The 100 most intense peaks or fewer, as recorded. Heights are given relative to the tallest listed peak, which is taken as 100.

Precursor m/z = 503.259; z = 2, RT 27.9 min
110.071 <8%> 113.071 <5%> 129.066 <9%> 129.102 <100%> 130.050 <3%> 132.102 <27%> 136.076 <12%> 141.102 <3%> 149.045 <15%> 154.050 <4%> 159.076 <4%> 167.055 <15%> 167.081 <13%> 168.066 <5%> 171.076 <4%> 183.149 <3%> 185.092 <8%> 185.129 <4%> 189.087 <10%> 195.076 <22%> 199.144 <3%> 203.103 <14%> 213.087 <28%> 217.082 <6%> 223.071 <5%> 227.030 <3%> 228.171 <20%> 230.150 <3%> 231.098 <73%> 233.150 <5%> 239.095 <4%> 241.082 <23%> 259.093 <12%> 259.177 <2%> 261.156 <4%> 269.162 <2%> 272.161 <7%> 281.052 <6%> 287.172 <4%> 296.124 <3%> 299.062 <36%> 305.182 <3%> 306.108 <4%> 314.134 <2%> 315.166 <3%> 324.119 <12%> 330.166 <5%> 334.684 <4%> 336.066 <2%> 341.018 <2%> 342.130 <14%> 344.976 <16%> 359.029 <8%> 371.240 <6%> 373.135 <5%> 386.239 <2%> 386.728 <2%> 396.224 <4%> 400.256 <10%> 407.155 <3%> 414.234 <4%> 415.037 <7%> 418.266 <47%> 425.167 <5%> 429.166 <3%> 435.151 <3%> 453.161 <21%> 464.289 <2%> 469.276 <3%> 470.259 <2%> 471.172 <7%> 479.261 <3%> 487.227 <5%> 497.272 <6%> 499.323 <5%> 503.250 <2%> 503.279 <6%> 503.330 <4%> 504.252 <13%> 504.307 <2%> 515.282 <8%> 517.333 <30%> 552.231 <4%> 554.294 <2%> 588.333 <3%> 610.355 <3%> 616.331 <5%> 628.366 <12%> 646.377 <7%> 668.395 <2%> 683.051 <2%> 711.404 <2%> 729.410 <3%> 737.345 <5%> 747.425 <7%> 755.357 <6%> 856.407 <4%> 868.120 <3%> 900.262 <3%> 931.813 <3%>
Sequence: EETEVKGTL, 99%
Mods: none; Backbone bonds with an ion: 6 of 8; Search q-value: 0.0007
Annotation: y1 at 132.102, a2 at 231.098, y2 at 233.150, b2-H2O at 241.082, b2 at 259.093, internal KGT-H2O at 269.162, y3-H2O at 272.161, internal KGT at 287.172, internal TEV at 330.166, b3-H2O at 342.130, internal VKGT at 386.239, y4-H2O at 400.256, internal EVKG at 414.234, y4 at 418.266, b4-H2O at 471.172, y5-H2O at 499.323, y5 at 517.333, y6-H2O at 628.366, y6 at 646.377, y7-H2O at 729.410, y7 at 747.425, b7-H2O at 755.357, b8-H2O at 856.407

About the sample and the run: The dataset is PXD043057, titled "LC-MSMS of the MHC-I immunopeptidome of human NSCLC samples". organism=Homo sapiens. The sample: material: lung tumor tissue; clinical group: non-small cell lung carcinoma; extract: MHC class I immunoprecipitation (W6/32), eluted peptides. No protease was used to prepare these peptides. Instrument of acquisition: orbitrap.